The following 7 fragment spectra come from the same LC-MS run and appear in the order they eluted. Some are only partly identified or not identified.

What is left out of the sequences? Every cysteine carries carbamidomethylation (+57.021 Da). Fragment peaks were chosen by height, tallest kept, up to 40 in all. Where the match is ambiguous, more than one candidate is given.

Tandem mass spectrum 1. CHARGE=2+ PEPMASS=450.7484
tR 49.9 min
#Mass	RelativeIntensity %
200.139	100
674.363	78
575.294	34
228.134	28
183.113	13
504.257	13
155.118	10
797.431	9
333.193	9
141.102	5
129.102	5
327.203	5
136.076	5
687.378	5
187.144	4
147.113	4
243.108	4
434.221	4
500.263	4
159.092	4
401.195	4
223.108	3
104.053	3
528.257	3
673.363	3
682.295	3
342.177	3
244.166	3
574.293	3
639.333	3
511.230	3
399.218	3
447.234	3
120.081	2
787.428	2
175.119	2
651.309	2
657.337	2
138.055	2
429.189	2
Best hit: no confident match
Part of the spectrum fits: NIVAGNWK, 2+, precursor 451.25. Ions: y(1) 147.113, b(2) 228.134, b(3) 327.203, y(2) 333.193, y(3) 447.234, y(4) 504.257, y(5) 575.294, y(6) 674.363

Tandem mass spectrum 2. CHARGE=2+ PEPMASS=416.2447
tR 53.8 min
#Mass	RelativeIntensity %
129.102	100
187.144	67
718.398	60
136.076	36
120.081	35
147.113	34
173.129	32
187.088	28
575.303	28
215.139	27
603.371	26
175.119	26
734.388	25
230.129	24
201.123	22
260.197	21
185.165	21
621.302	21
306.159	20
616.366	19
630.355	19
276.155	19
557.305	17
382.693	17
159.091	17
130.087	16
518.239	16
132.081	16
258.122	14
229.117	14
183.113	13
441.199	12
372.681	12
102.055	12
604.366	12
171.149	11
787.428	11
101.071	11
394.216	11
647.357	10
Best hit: LDETILK, likely, 70%; else none of these, unlikely, 30%
Fragment matches:
| m/z | ion |
|---|---|
| 147.113 | y(1) |
| 260.197 | y(2) |
| 603.371 | y(5) |
| 718.398 | y(6) |
| 229.117 | b(2) |
| 129.102 | y(1)-H2O |
| 130.087 | y(1)-NH3 |
| 441.199 | b(4)-H2O |
| 201.123 | a(2) |
| 102.055 | imm E |

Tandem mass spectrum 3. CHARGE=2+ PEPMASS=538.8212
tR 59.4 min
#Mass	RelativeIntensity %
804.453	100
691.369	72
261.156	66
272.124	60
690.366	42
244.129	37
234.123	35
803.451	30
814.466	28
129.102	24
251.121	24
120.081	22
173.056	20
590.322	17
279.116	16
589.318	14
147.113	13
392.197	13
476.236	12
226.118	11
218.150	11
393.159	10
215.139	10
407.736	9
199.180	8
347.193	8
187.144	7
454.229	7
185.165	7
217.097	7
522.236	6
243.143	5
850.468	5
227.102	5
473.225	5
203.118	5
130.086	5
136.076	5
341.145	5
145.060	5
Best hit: FIRSGRVNK, possible, 50%; else none of these, possible, 50%
Fragment matches:
| m/z | ion |
|---|---|
| 147.113 | y(1) |
| 261.156 | b(2) |
| 129.102 | y(1)-H2O |
| 130.086 | y(1)-NH3 |
| 244.129 | y(2)-NH3 |
| 120.081 | imm F |

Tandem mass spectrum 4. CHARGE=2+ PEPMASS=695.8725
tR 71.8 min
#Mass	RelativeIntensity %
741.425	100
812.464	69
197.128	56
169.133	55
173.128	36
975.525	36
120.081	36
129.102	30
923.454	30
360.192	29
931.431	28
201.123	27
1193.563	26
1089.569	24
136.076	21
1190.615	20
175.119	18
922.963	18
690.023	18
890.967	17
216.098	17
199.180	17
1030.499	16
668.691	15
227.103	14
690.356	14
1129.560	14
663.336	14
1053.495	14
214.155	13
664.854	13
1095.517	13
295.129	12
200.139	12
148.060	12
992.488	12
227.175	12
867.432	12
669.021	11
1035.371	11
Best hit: SLTNYAPNELLR, probable, 95%
Formula: C61H99N17O20 | Calculated mass: 1389.7252 Da | Residues whose order the peaks leave open: S1-L2, P7-L11
Fragment matches:
| m/z | ion |
|---|---|
| 175.119 | y(1) |
| 741.425 | y(6) |
| 812.464 | y(7) |
| 975.525 | y(8) |
| 1089.569 | y(9) |
| 1190.615 | y(10) |
| 201.123 | b(2) |
| 173.128 | a(2) |
| 136.076 | imm Y |

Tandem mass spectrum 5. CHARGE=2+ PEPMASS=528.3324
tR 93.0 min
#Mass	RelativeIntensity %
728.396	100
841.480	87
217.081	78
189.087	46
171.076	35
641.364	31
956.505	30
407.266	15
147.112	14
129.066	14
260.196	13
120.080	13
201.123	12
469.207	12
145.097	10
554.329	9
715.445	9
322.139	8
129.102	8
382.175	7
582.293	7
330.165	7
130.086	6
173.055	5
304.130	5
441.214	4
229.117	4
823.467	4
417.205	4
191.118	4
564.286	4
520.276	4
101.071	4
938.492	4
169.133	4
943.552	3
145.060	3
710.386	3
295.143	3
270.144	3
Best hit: unidentified
Part of the spectrum fits: TDLSSFFLK, 2+, precursor 529.28. Ions: y(1) 147.112, b(2) 217.081, y(2) 260.196, b(3) 330.165, y(3) 407.266, y(5) 641.364, y(6) 728.396, y(7) 841.480, y(8) 956.505

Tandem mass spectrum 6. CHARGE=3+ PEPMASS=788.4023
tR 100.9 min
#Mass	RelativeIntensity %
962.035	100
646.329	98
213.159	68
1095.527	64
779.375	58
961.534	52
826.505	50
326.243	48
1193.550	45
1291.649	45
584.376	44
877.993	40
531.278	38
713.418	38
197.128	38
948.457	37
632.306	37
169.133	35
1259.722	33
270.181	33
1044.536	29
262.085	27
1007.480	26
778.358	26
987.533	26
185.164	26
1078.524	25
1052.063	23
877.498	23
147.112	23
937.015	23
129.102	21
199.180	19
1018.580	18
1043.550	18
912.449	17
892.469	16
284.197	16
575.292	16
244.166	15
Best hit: unidentified

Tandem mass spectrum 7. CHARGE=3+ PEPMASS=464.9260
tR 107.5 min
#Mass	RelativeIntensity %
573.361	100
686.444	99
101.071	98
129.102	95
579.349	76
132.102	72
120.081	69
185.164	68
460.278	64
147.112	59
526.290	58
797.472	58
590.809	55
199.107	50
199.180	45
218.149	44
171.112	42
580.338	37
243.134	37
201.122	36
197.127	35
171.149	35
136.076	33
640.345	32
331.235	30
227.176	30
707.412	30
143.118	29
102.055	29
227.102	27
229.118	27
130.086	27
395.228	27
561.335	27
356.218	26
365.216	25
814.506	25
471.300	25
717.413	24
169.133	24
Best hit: unassigned
Part of the spectrum fits: TPPVAIQLLELAK, 3+, precursor 464.95. Ions: y(1) 147.112, b(2) 199.107, y(2) 218.149, y(3) 331.235, b(4) 395.228, y(4) 460.278, y(5) 573.361, b(6) 579.349, y(6) 686.444, b(7) 707.412, y(7) 814.506

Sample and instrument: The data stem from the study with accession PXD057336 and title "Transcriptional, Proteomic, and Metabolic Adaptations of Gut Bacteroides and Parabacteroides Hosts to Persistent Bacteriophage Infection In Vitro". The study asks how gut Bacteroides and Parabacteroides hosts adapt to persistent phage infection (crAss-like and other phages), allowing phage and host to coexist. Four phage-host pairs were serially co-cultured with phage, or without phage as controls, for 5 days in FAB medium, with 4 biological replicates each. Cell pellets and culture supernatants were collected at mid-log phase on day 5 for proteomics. The peptides come from proteins digested with trypsin. Acquired on Orbitrap Exploris 480 with HCD.